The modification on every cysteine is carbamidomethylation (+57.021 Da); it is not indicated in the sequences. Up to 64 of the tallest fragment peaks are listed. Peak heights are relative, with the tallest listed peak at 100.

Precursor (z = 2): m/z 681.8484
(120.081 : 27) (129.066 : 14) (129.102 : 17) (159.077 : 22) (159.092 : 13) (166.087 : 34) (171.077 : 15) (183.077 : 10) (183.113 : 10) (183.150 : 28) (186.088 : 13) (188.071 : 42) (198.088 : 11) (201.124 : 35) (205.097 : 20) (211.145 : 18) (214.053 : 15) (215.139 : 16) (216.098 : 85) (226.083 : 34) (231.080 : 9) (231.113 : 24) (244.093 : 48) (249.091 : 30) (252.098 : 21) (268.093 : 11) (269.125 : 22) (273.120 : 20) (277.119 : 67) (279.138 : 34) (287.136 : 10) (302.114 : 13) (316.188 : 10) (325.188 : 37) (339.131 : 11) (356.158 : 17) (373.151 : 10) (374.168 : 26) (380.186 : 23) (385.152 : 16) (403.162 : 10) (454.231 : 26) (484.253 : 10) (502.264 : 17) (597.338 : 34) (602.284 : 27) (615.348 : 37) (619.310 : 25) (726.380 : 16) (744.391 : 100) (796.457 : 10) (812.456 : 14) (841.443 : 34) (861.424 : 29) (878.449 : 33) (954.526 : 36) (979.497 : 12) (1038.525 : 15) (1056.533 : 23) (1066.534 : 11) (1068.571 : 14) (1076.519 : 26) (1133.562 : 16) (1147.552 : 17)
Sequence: TGNTKLEPLNEF - 99%
Elemental formula: C60H95N15O21
Calculated mass: 1361.6827 Da
Precursor mass error: -0.3 ppm
Explained intensity: 41%
Bond coverage: 10 of 11
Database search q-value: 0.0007
Protein's organism: Caenorhabditis elegans
Measured neutral mass: 1361.682 Da
Stretches of unproven order: T1-G2
Fragment assignments: 166.087 y1 +F, 619.310 y5, 159.077 b2 +TG, 273.120 b3 +N, 374.168 b4 +T, 502.264 b5 +K, 615.348 b6 +L, 744.391 b7 +E, 841.443 b8 +P, 954.526 b9 +L, 1068.571 b10 +N, 277.119 y2-18, 602.284 y5-17, 356.158 b4-18, 484.253 b5-18, 597.338 b6-18, 726.380 b7-18, 325.188 PLN internal, 454.231 EPLN internal, 120.081 imm. F

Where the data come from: The biological source of the sample is Caenorhabditis elegans. Sample details: strain: syp-4::ha(ie29); gfp::cosa-1(meIs8); genotype: HA-tagged SYP-4, GFP-tagged COSA-1; material: meiotic nuclei from germline; time: young adult (48 hours after L1); medium: peptone-enriched nematode growth medium with E. coli OP50; treatment: bait: anti-HA antibody (SYP-4::HA); extract: anti-HA immunoprecipitation, in-gel digestion. The peptides result from digestion with chymotrypsin.